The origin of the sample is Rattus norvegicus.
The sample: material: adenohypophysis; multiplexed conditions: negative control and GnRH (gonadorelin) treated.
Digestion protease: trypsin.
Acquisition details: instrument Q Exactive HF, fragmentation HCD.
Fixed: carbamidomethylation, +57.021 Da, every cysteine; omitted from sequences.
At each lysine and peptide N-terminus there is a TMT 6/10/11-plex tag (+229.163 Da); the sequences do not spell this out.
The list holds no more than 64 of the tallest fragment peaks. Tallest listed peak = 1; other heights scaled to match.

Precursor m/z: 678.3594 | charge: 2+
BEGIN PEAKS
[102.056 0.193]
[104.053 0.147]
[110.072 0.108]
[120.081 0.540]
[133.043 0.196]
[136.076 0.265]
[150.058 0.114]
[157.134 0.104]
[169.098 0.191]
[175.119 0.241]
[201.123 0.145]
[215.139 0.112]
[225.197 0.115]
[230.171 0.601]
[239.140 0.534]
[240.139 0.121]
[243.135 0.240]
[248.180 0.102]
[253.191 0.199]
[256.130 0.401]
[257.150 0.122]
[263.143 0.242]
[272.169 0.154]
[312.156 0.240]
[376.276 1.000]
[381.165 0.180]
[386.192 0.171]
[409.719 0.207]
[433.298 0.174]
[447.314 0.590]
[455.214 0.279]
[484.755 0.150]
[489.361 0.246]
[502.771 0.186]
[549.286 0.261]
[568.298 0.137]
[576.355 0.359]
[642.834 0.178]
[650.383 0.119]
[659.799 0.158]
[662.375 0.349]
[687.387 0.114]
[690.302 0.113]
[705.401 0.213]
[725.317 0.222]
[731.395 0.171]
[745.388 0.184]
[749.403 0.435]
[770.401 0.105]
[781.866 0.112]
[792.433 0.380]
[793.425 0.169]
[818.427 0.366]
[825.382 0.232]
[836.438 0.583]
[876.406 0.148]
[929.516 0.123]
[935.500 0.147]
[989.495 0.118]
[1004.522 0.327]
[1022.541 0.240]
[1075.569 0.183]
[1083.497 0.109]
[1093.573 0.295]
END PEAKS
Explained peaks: y1+ at 150.06, y2+ at 263.14, b3+ at 549.29, b4+ at 662.38, b5+ at 749.40, b6+ at 836.44, b7+ at 935.50, b8+ at 1022.54, b9+ at 1093.57, b5-H2O+ at 731.40, b6-H2O+ at 818.43, b8-H2O+ at 1004.52, b9-H2O+ at 1075.57, Imm-M at 104.05, Imm-F at 120.08, whole tag at 230.17
Best match: FGDLSSVSAIM
Probability: 0.99
Modified residues: only the fixed ones
Precursor error: +2.7 ppm
Share of listed intensity explained: 33%
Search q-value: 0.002
Measured neutral mass: 1354.704 Da
Termini: one end was not made by the enzyme
Order not fixed by the main ion series: F1-D3